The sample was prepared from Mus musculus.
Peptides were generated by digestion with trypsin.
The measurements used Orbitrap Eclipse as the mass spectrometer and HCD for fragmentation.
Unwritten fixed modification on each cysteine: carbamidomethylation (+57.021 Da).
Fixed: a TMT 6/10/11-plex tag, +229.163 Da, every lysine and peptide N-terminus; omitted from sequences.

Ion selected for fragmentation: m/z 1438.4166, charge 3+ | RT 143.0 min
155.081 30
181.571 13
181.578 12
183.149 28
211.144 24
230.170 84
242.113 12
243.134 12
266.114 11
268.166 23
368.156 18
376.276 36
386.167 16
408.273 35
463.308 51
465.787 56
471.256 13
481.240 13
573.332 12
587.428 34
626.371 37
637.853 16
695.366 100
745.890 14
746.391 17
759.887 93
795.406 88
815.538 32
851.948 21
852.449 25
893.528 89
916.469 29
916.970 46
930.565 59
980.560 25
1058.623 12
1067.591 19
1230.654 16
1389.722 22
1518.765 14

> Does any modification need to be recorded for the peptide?
Modifications to report: none.

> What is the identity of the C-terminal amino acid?
That is lysine (K).

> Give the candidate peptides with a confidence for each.
KLDDQSEDEALELEGPLIMPGSGSIYSSPGLYSK (confidence 0.99)

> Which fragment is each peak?
155.08 (GP internal) | 183.15 (PL-28 internal) | 211.14 (PL internal) | 230.17 (whole tag) | 242.11 (PGS internal) | 243.13 (LE internal) | 268.17 (GPL internal) | 376.28 (y1) | 386.17 (PGSGS internal) | 408.27 (b3^2+) | 463.31 (y2) | 465.79 (b4^2+) | 573.33 (b6^2+) | 587.43 (b1) | 626.37 (y3) | 637.85 (b7^2+) | 695.37 (b8^2+) | 759.89 (b9^2+) | 795.41 (b10^2+) | 815.54 (b3) | 851.95 (b11^2+) | 852.45 (b11^2+ isotope) | 893.53 (y6) | 916.47 (b12^2+) | 916.97 (b12^2+ isotope) | 930.57 (b4) | 980.56 (y7) | 1058.62 (b5) | 1067.59 (y8) | 1230.65 (y9) | 1389.72 (b8) | 1518.77 (b9)

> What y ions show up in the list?
y1, y2, y3, y6, y7, y8 and y9.